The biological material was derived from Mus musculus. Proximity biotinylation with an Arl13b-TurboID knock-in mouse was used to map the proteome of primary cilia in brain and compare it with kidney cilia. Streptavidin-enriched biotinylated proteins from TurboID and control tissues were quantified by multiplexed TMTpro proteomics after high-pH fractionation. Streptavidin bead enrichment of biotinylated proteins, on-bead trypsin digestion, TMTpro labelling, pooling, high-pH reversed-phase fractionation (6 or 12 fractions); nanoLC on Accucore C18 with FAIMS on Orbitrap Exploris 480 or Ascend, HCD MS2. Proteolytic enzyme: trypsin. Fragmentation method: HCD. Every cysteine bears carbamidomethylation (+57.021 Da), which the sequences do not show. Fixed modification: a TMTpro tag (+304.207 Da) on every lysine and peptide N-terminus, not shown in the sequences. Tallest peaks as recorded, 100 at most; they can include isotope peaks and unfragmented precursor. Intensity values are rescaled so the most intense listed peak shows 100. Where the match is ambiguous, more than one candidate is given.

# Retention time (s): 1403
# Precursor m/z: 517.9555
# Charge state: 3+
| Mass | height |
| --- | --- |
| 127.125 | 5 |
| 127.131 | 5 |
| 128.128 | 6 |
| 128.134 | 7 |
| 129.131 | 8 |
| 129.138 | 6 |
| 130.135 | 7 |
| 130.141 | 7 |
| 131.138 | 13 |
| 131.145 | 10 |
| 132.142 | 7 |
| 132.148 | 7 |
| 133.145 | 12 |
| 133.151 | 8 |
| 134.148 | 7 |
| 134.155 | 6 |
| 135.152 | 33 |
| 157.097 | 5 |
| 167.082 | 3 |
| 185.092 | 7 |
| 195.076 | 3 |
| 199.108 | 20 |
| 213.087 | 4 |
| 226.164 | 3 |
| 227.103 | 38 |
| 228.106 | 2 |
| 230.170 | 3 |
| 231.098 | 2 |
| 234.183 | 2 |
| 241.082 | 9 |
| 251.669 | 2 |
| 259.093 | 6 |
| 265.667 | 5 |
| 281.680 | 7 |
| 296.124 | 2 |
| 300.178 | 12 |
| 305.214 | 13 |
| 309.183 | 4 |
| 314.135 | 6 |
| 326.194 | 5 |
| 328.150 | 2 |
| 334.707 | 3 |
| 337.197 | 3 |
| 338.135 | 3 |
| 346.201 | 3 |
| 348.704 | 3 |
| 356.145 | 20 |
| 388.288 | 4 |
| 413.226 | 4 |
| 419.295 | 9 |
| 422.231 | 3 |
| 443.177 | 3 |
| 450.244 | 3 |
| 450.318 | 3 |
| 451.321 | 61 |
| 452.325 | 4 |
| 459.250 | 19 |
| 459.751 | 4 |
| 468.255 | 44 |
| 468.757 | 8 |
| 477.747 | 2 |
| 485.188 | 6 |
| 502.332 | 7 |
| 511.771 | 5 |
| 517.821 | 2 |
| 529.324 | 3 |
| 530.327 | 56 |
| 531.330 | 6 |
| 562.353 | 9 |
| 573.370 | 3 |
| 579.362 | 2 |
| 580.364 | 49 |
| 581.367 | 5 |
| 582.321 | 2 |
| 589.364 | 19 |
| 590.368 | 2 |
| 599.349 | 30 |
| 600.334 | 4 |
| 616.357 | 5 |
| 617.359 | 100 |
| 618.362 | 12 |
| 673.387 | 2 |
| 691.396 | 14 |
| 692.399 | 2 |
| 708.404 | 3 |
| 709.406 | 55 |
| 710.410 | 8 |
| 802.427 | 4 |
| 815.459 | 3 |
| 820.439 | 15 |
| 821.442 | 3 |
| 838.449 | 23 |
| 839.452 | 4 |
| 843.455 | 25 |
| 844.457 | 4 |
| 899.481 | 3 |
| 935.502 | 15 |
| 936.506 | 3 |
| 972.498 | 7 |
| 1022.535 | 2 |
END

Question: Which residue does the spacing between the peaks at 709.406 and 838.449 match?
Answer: Spacing 129.043 -> glutamate (E), residue mass 129.043.

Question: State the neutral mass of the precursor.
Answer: Taking the proton mass 1.00728 off the m/z and then multiplying by 3 gives 1550.845 Da.

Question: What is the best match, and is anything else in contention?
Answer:
  PQSPEEEK (99%)

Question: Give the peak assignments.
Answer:
  617.359 b3
  451.321 y1
  530.327 b2
  709.406 y3
  580.364 y2
  468.255 y5++
  227.103 PE internal
  135.152 tag reporter
  599.349 b3-H2O
  843.455 b5
  838.449 y4
  199.108 PE-CO internal
  356.145 PEE internal
  589.364 a3
  459.250 y5-H2O++
  820.439 y4-H2O
  935.502 y5
  691.396 y3-H2O
  305.214 tag ion
  131.138 tag reporter
  133.145 tag reporter
  618.362 b3 13C
  131.145 tag reporter
  241.082 EE-H2O internal
  562.353 y2-H2O
  133.151 tag reporter
  129.131 tag reporter
  468.757 y5++ 13C
  710.410 y3 13C
  132.142 tag reporter
  281.680 y2-H2O++
  134.148 tag reporter
  502.332 a2
  972.498 b6
  128.134 tag reporter
  130.141 tag reporter
  130.135 tag reporter
  132.148 tag reporter
  185.092 SP internal
  134.155 tag reporter
  128.128 tag reporter
  531.330 b2 13C
  259.093 EE internal
  129.138 tag reporter
  314.135 SPE internal
  485.188 PEEE internal
  127.125 tag reporter
  127.131 tag reporter
  511.771 y6++
  581.367 y2 13C
  157.097 SP-CO internal
  452.325 y1 13C
  839.452 y4 13C
  844.457 b5 13C
  600.334 b3-NH3
  459.751 y5-H2O++ 13C
  443.177 SPEE internal
  226.164 y1++
  167.082 SP-H2O internal
  815.459 a5
  936.506 y5 13C
  346.201 y3-H2O++
  338.135 PEE-H2O internal
  821.442 y4-H2O 13C
  590.368 a3 13C
  228.106 PE internal 13C
  1022.535 y6
  692.399 y3-H2O 13C
  296.124 SPE-H2O internal
  231.098 EE-CO internal

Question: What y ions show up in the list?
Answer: y1, y2, y3, y4, y5 and y6.

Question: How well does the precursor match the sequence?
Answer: Calculated m/z 517.9552 implies an error of +0.6 ppm.

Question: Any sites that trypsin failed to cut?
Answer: There are none.

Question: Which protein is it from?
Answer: Zinc transporter SLC39A7 (Slc39a7, Q31125), residues 310 to 317.